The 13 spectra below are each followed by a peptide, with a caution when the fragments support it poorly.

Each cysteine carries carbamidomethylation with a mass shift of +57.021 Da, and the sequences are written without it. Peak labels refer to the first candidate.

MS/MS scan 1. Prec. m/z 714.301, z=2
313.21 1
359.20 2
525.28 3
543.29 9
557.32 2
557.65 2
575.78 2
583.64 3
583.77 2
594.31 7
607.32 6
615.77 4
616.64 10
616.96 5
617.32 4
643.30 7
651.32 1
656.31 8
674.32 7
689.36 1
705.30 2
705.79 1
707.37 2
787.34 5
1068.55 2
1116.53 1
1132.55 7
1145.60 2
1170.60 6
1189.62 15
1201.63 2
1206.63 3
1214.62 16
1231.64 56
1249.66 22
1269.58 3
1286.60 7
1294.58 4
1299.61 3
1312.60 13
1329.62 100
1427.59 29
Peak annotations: 359.20 (y3); 543.29 (y5); 313.21 (b2); 525.28 (y5-H2O); 787.34 (b6-H3PO4); 705.30 (p-H2O 2+); 705.79 (p-NH3 2+); 1427.59 (p)
Sequence: RRHS[Phospho]TS[Phospho]PSPSR
Confidence: 0.30
Alternatives: RRHSTS[Phospho]PS[Phospho]PSR - 0.20; RRHST[Phospho]S[Phospho]PSPSR - 0.20; RRHS[Phospho]TSPS[Phospho]PSR - 0.10
Protein match: U2 snRNP-associated SURP motif-containing protein (U2SURP, O15042); Neutral mass: 1426.587 Da

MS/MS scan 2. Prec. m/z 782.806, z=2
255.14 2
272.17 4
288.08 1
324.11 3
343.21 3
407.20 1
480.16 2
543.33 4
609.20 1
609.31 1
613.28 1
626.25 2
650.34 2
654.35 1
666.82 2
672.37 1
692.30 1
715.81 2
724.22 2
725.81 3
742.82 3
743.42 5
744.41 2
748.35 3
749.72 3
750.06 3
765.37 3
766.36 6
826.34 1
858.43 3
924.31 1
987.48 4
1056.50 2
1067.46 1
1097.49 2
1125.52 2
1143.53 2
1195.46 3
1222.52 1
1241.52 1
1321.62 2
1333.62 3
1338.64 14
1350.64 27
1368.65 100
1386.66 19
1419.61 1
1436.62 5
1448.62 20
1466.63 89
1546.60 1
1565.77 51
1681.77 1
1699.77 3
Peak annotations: 272.17 (y2); 343.21 (y3); 543.33 (y5); 672.37 (y6); 858.43 (y8); 987.48 (y9); 324.11 (b2); 255.14 (y2-NH3); 1056.50 (y10-H3PO4); 1143.53 (y11-H3PO4); 480.16 (b4-H3PO4); 924.31 (b8-H3PO4); 1195.46 (b11-H3PO4)
Sequence: RS[Phospho]SS[Phospho]EDAESLAPR
Confidence: 0.60
Alternatives: RS[Phospho]S[Phospho]SEDAESLAPR - 0.25
Protein match: La-related protein 7 (LARP7, Q4G0J3); Neutral mass: 1563.597 Da

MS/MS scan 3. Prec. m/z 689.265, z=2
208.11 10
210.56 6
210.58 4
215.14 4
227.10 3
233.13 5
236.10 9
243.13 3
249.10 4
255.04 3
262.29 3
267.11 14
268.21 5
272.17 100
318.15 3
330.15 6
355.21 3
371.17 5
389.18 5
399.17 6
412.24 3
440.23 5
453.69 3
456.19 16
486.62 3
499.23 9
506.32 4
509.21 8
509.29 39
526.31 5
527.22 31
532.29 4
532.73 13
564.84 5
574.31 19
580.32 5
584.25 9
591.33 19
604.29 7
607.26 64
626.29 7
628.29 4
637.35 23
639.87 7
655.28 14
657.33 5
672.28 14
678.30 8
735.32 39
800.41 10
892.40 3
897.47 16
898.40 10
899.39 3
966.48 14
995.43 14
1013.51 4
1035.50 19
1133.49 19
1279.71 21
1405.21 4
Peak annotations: 272.17 (y2); 607.26 (y5); 678.30 (y6); 735.32 (y7); 898.40 (y8); 995.43 (y9); 355.21 (y3-H3PO4); 412.24 (y4-H3PO4); 509.29 (y5-H3PO4); 580.32 (y6-H3PO4); 637.35 (y7-H3PO4); 800.41 (y8-H3PO4); 897.47 (y9-H3PO4); 532.73 (y10-H3PO4 2+); 255.04 (internal-SS[Phospho]); 389.18 (internal-PYGA)
Sequence: GASS[Phospho]PYGAPGT[Phospho]PR
Confidence: 0.95
Chemical formula: C52H82N16O24P2; Cleavages seen: 6 of 12; Protein match: Telomere-associated protein RIF1 (RIF1, Q5UIP0); Neutral mass: 1376.515 Da; Residues the ladder does not order: G1-S4, P9-T11, P12-R13

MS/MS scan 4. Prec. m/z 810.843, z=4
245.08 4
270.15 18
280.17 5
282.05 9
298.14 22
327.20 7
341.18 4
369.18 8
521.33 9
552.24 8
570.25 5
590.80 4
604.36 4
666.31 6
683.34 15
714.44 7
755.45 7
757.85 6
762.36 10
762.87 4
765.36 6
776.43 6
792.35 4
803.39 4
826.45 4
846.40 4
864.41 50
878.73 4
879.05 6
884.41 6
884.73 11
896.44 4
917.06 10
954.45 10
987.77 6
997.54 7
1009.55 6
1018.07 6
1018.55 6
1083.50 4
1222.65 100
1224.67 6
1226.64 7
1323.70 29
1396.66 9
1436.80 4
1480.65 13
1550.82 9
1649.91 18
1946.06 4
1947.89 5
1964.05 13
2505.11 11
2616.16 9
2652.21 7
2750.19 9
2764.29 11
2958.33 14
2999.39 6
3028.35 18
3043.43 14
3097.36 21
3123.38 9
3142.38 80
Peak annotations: 864.41 (y7); 590.80 (y10 2+); 1396.66 (y12); 1947.89 (y16); 2505.11 (y21); 878.73 (y22 3+); 917.06 (y23 3+); 282.05 (b2); 846.40 (y7-H2O); 2616.16 (y22-H2O); 2764.29 (y24-H3PO4); 3028.35 (y26-H3PO4)
Sequence: NS[Phospho]PLDELEEGEIRS[Phospho]DSETSKPQESFEK
Confidence: 0.80
Alternatives: NS[Phospho]PLDELEEGEIRSDS[Phospho]ETSKPQESFEK - 0.10
Protein match: CASP8-associated protein 2 (CASP8AP2, Q9UKL3); Neutral mass: 3239.343 Da

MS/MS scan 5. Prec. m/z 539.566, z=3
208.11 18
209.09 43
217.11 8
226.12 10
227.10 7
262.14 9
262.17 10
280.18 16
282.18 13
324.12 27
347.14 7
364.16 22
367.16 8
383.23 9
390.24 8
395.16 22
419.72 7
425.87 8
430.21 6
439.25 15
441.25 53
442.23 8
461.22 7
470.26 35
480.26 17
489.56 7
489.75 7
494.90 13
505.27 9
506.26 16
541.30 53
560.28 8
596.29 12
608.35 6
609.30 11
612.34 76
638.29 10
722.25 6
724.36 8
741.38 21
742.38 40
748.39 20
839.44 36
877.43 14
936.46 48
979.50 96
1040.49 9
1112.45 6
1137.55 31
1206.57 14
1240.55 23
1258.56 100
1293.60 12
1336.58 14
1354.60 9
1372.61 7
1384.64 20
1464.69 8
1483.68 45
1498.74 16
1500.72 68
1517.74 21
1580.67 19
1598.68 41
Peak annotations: 262.14 (y2); 390.24 (y3); 505.27 (y4); 748.39 (y6); 877.43 (y7); 1040.49 (y8); 1137.55 (y9); 226.12 (b2); 430.21 (y7-H2O 2+); 560.28 (y9-H2O 2+); 1206.57 (y10-H3PO4); 1293.60 (y11-H3PO4); 208.11 (b2-H2O); 209.09 (b2-NH3); 722.25 (b6-H2O); 1372.61 (b12-H3PO4)
Sequence: QPSS[Phospho]PYEDKDKDK
Confidence: 0.85
Alternatives: QPS[Phospho]SPYEDKDKDK - 0.15
Chemical formula: C65H102N17O29P; Cleavages seen: 8 of 12; Protein match: Serine/arginine repetitive matrix protein 2 (SRRM2, Q9UQ35); Neutral mass: 1615.676 Da; Residues the ladder does not order: Q1-P2, S3-S4, D8-K9, D12-K13

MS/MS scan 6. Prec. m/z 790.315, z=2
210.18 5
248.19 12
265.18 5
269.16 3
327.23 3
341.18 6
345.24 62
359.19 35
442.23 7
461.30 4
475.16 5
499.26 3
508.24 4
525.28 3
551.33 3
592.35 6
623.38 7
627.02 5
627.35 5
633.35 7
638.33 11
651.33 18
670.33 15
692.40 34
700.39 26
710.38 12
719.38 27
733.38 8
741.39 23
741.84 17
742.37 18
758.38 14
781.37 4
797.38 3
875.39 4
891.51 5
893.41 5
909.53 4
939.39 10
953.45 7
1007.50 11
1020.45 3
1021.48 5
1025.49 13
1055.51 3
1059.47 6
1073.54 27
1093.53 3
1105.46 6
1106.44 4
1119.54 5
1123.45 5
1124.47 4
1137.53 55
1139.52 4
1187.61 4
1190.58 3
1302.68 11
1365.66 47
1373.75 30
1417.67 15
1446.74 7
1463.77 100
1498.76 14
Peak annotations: 359.19 (y3); 1007.50 (y8); 341.18 (y3-H2O); 442.23 (y4-H3PO4); 893.41 (y7-NH3); 909.53 (y8-H3PO4); 1190.58 (y10-H2O); 475.16 (b5-H3PO4); 1123.45 (b10-H3PO4)
Sequence: S[Phospho]GM[Oxidation]NSPLRTT[Phospho]PDK
Confidence: 0.60
Alternatives: SGM[Oxidation]NS[Phospho]PLRTT[Phospho]PDK - 0.20; S[Phospho]GM[Oxidation]NSPLRT[Phospho]TPDK - 0.05
Protein match: Zinc finger protein 148 (ZNF148, Q9UQR1); Neutral mass: 1578.615 Da

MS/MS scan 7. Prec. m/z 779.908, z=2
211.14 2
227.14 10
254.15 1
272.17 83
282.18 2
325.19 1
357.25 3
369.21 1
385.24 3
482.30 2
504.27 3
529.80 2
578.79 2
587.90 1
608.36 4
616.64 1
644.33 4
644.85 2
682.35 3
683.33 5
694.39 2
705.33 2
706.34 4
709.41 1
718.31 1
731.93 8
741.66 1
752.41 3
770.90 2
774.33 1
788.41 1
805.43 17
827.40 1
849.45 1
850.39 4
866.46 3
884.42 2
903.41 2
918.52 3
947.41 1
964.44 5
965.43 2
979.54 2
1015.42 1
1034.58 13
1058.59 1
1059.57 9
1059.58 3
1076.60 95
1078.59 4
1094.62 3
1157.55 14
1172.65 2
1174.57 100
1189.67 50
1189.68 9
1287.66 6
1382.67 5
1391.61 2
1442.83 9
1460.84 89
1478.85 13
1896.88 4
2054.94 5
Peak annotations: 706.34 (y5); 850.39 (y7); 964.44 (y8); 1174.57 (y10); 272.17 (b3); 385.24 (b4); 482.30 (b5); 709.41 (b7); 1287.66 (b12); 644.33 (b12 2+); 608.36 (y5-H3PO4); 752.41 (y7-H3PO4); 866.46 (y8-H3PO4); 947.41 (y8-NH3); 979.54 (y9-H3PO4); 1076.60 (y10-H3PO4); 1157.55 (y10-NH3); 578.79 (y10-H2O 2+); 1189.68 (y11-H3PO4); 254.15 (b3-H2O); 1189.67 (b12-H3PO4); 357.25 (a4); 770.90 (p-H2O 2+); 211.14 (internal-IP); 325.19 (internal-PIN)
Sequence: TAVIPINGSPRT[Phospho]PR
Confidence: 0.95
Chemical formula: C64H112N21O22P; Cleavages seen: 7 of 13; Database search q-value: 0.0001; Protein match: Retinoblastoma-associated protein (RB1, P06400); Neutral mass: 1557.801 Da; Residues the ladder does not order: T1-V3, G8-S9, P10-T12, P13-R14

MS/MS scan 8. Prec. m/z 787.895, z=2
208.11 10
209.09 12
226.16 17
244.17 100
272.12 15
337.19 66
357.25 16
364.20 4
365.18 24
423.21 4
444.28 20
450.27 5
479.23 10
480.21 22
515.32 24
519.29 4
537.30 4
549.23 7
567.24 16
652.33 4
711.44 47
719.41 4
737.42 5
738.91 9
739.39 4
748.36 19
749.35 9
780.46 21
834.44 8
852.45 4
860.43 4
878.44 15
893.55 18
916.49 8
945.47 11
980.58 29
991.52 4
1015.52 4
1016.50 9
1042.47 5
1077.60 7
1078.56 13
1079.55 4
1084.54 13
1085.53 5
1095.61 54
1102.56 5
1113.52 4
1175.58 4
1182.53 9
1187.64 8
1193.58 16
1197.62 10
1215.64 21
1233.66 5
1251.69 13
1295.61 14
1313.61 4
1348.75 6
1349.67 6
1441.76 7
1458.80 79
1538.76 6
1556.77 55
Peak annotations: 244.17 (y2); 357.25 (y3); 444.28 (y4); 515.32 (y5); 711.44 (y7); 878.44 (y8); 991.52 (y9); 1078.56 (y10); 1193.58 (y11); 1349.67 (y13); 226.16 (y2-H2O); 780.46 (y8-H3PO4); 860.43 (y8-H2O); 893.55 (y9-H3PO4); 980.58 (y10-H3PO4); 1095.61 (y11-H3PO4); 1175.58 (y11-H2O); 1251.69 (y13-H3PO4); 1348.75 (y14-H3PO4); 208.11 (b2-H2O); 209.09 (b2-NH3); 364.20 (b4-H2O); 365.18 (b4-NH3); 479.23 (b5-H2O); 480.21 (b5-NH3); 567.24 (b6-NH3); 1042.47 (b10-H2O); 1313.61 (b13-H2O); 738.91 (p-H3PO4 2+); 272.12 (internal-GVD)
Sequence: QPGVDSLS[Phospho]PVASLPK
Confidence: 0.99
Chemical formula: C66H112N17O25P; Cleavages seen: 10 of 14; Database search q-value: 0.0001; Protein match: Zinc finger MYM-type protein 2 (ZMYM2, Q9UBW7); Neutral mass: 1573.775 Da; Residues the ladder does not order: Q1-P2, G3-V4, P9-V10, P14-K15

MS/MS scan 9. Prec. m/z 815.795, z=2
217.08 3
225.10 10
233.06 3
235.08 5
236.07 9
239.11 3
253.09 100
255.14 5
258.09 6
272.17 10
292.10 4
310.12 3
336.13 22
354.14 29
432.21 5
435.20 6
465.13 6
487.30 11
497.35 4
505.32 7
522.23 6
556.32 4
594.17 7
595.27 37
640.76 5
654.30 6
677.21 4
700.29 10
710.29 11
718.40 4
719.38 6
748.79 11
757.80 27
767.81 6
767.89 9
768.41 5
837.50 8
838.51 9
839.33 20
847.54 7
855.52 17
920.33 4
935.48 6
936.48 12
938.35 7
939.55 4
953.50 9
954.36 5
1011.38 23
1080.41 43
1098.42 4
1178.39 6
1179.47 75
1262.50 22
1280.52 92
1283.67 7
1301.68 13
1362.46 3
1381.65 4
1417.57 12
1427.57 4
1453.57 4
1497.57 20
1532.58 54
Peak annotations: 272.17 (y2); 432.21 (y3); 595.27 (y4); 710.29 (y5); 839.33 (y6); 954.36 (y7); 1011.38 (y8); 1178.39 (y9); 253.09 (b2); 354.14 (b3); 255.14 (y2-NH3); 1080.41 (y9-H3PO4); 1179.47 (y10-H3PO4); 1280.52 (y11-H3PO4); 640.76 (y11-H3PO4 2+); 1417.57 (y12-H3PO4); 1497.57 (y12-H2O); 235.08 (b2-H2O); 336.13 (b3-H2O); 435.20 (b4-H2O); 522.23 (b5-H3PO4); 938.35 (b9-H3PO4); 225.10 (a2); 239.11 (internal-HT); 258.09 (internal-CP)
Sequence: DHTVS[Phospho]GDEDYCPR
Confidence: 0.99
Chemical formula: C62H92N19O29PS; Cleavages seen: 10 of 12; Protein match: Tyrosine-protein kinase BAZ1B (BAZ1B, Q9UIG0); Neutral mass: 1629.575 Da; Residues the ladder does not order: D1-H2, P12-R13

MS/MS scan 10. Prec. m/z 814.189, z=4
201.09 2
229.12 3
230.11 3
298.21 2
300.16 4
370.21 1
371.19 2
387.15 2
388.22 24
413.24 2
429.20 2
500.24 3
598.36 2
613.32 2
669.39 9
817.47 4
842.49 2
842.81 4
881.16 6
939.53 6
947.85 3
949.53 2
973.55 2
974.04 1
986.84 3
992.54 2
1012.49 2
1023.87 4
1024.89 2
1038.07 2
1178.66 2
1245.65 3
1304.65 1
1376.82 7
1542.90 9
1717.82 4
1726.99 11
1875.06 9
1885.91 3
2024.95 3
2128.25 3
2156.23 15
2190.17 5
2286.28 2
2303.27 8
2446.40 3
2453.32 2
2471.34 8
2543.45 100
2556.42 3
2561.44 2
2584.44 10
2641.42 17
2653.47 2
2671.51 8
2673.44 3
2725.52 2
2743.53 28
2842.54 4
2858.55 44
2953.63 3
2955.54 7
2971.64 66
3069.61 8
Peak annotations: 388.22 (y4); 598.36 (y6); 669.39 (y7); 1376.82 (y13); 2641.42 (y25); 881.16 (y25 3+); 947.85 (y27 3+); 3069.61 (y29); 1023.87 (y29 3+); 298.21 (b3); 413.24 (b4); 613.32 (b6); 370.21 (y4-H2O); 371.19 (y4-NH3); 1542.90 (y15-H2O); 1726.99 (y17-H3PO4); 2446.40 (y24-H3PO4); 2543.45 (y25-H3PO4); 2743.53 (y27-H3PO4); 2858.55 (y28-H3PO4); 2971.64 (y29-H3PO4); 2453.32 (b23-NH3); 201.09 (internal-AE); 229.12 (internal-LD); 300.16 (internal-LDA); 429.20 (internal-LDAE)
Sequence: AILDAEPGPRPALQPS[Phospho]PSIRLPLDAPLPGSK
Confidence: 0.55
Alternatives: AILDAEPGPRPALQPSPS[Phospho]IRLPLDAPLPGSK - 0.35
Protein match: TBC1 domain family member 10A (TBC1D10A, Q9BXI6); Neutral mass: 3252.727 Da

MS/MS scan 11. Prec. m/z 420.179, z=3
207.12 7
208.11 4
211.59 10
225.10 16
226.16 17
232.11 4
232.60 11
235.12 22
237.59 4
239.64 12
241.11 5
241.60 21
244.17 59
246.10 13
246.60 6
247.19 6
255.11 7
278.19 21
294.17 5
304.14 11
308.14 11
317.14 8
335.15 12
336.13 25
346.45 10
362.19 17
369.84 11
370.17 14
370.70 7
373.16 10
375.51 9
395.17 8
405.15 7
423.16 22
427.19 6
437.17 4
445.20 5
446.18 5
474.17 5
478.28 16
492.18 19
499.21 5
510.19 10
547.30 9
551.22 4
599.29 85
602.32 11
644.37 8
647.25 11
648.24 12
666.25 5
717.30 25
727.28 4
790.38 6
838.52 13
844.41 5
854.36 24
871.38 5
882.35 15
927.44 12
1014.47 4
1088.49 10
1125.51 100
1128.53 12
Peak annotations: 244.17 (y2); 478.28 (y4); 239.64 (y4 2+); 226.16 (y2-H2O); 547.30 (y5-H3PO4); 335.15 (b3-H2O); 336.13 (b3-NH3); 423.16 (b4-NH3); 211.59 (b4-H2O 2+); 510.19 (b5-NH3); 255.11 (b5-H2O 2+)
Sequence: QSHSSSS[Phospho]PHPK
Confidence: 0.80
Alternatives: QSHSSS[Phospho]SPHPK - 0.05
Protein match: Serine/arginine repetitive matrix protein 2 (SRRM2, Q9UQ35); Neutral mass: 1257.515 Da

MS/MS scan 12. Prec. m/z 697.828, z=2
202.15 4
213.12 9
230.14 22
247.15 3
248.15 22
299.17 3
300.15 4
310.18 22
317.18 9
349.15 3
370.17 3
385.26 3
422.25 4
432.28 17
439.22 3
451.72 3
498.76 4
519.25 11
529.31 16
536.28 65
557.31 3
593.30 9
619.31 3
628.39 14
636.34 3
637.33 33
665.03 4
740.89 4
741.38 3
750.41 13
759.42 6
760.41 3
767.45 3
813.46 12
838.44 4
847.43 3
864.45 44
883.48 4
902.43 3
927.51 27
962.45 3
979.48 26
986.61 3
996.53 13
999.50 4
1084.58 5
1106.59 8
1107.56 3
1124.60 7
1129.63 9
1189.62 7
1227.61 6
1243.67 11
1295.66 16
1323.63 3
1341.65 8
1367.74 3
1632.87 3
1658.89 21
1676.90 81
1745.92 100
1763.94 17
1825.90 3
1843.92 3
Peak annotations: 385.26 (y3); 529.31 (y5); 628.39 (y6); 759.42 (y7); 927.51 (y9); 996.53 (y10-H3PO4); 498.76 (y10-H3PO4 2+); 1124.60 (y11-H3PO4); 370.17 (b4-H3PO4)
Sequence: TAQS[Phospho]PAMVGSPIR
Confidence: 0.90
Chemical formula: C55H96N17O21PS; Cleavages seen: 5 of 12; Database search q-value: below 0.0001; Protein match: Transcription initiation factor TFIID subunit 3 (TAF3, Q5VWG9); Neutral mass: 1393.641 Da; Residues the ladder does not order: T1-S4, P5-A6, G9-S10, P11-R13

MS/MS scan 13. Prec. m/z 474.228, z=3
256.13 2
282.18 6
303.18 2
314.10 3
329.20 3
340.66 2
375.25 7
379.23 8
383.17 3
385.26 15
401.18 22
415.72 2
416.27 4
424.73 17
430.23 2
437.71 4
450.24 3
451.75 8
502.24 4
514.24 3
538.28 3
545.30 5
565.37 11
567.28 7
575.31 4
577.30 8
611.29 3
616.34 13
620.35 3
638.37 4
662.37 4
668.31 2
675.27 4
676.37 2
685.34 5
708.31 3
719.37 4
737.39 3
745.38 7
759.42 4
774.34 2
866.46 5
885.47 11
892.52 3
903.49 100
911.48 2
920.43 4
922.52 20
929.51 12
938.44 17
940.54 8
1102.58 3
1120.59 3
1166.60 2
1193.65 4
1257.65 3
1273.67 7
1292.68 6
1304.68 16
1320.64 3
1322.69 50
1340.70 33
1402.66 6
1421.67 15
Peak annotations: 385.26 (y3); 401.18 (b3); 685.34 (b5); 638.37 (y6-H3PO4); 437.71 (y7-H2O 2+); 922.52 (y8-H3PO4); 502.24 (y8-NH3 2+); 1193.65 (y10-H3PO4); 383.17 (b3-H2O); 668.31 (b5-NH3); 938.44 (b8-H3PO4)
Sequence: ERDQRPSS[Phospho]PIR
Confidence: 0.80
Alternatives: ERDQRPS[Phospho]SPIR - 0.05
Protein match: Zinc finger CCCH domain-containing protein 13 (ZC3H13, Q5T200); Neutral mass: 1419.662 Da

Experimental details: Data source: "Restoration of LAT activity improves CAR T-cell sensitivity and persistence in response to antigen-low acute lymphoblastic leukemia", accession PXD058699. Sample origin: Homo sapiens. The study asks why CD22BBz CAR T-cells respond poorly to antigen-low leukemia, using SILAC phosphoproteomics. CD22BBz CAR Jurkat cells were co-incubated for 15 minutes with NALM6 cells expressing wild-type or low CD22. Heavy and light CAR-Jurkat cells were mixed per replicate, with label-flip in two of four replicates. Digestion was done with trypsin. Data acquired on Q Exactive HF-X. Peaks come from MaxQuant's processed lists, in which most multiply charged fragments are given as 1+.